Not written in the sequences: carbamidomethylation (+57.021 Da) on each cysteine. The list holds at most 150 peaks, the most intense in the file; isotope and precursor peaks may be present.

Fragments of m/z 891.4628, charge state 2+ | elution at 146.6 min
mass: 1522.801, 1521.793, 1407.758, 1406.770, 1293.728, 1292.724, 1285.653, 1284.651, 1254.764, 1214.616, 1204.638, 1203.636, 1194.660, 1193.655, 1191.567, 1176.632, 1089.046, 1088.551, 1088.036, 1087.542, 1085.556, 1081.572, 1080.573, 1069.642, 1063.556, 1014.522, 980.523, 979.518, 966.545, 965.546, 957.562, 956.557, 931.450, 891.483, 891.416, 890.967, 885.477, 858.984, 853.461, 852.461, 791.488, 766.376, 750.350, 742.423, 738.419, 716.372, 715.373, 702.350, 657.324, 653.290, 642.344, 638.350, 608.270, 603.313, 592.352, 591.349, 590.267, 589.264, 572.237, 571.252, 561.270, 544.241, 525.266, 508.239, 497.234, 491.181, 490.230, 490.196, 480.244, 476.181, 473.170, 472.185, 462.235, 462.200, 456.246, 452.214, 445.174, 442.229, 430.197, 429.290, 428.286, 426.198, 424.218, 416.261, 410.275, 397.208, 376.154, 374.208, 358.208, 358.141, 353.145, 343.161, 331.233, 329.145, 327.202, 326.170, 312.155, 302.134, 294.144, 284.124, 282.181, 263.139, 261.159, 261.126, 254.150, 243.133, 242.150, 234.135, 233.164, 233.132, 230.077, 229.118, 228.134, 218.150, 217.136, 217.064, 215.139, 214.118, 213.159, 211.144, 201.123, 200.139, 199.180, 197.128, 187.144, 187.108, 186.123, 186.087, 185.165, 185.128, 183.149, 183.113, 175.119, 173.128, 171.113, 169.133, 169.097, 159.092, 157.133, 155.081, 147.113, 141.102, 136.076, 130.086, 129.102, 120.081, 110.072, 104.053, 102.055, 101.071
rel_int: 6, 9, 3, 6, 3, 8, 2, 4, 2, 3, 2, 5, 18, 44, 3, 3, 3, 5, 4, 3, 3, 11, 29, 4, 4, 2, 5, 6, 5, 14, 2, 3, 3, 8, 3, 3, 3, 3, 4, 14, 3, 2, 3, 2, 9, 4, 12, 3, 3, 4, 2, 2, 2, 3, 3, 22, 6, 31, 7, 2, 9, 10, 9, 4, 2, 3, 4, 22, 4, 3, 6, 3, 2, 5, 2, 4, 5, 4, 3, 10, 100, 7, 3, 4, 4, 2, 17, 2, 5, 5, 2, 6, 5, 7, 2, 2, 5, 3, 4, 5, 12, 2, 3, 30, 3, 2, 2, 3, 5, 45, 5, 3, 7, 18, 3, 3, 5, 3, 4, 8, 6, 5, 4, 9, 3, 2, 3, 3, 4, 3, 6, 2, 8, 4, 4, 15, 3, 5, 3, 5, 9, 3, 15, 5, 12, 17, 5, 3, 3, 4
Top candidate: M(+15.99)LDNVIDLNFYPLAK
Probability correct: 99%
Modifications: oxidation on M1 | Molecular formula: C82H128N18O24S | Calculated mass: 1780.9070 Da | Mass error: +2.3 ppm | Explained intensity: 71% | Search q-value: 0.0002 | Order taken from the database: M1-L2
What each peak is: 428.286 [y4], 233.132 [a2], 1193.655 [y10], 589.264 [b5], 261.126 [b2], 1080.573 [y9], 490.196 [b4], 591.349 [y5], 1194.660 [y10 isotope], 218.150 [y2], 376.154 [b3], 120.081 [Imm-F], 136.076 [Imm-Y], 965.546 [y8], 852.461 [y7], 282.181 [internal PLA], 129.102 [y1-18], 1081.572 [y9 isotope], 429.290 [y4 isotope], 525.266 [b5-64], 1521.793 [y13], 738.419 [y6], 561.270 [a5], 147.113 [y1], 197.128 [b2-64], 211.144 [internal PL], 1292.724 [y11], 329.145 [internal DNV], 572.237 [b5-17], 228.134 [internal LN], 426.198 [b4-64], 343.161 [internal LDN], 473.170 [b4-17], 1406.770 [y12], 1522.801 [y13 isotope], 183.149 [internal PL-28], 590.267 [b5 isotope], 201.123 [y2-17], 200.139 [y2-18], 312.155 [b3-64], 230.077 [internal DN], 966.545 [y8 isotope], 462.200 [a4], 358.141 [b3-18], 331.233 [y3], 130.086 [y1-17], 442.229 [internal LDNV], 213.159 [internal VI], 185.165 [internal VI-28], 490.230 [internal DLNF], 410.275 [y4-18], 853.461 [y7 isotope], 229.118 [internal LD], 185.128 [internal LA], 592.352 [y5 isotope], 104.053 [Imm-M], 234.135 [a2 isotope], 214.118 [internal NV], 1191.567 [b10], 472.185 [b4-18], 157.133 [internal LA-28], 1176.632 [y10-17], 1293.728 [y11 isotope], 702.350 [b6], 186.123 [internal NV-28], 327.202 [internal NVI], 374.208 [internal YPL], 571.252 [b5-18], 638.350 [y11-17(2+)], 456.246 [internal IDLN]

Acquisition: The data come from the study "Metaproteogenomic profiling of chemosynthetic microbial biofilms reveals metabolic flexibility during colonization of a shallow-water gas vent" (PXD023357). Recorded for this sample: organism: microbial mat metagenome (Epsilon- and Gammaproteobacteria); material: filamentous microbial biofilm; setting: shallow-water marine gas vent, about 3 m depth; extract: total protein, Laemmli buffer and urea, in-gel trypsin digest; method: label-free nanoLC-MS/MS, C18, Q Exactive HF, data-dependent acquisition. enzyme=trypsin.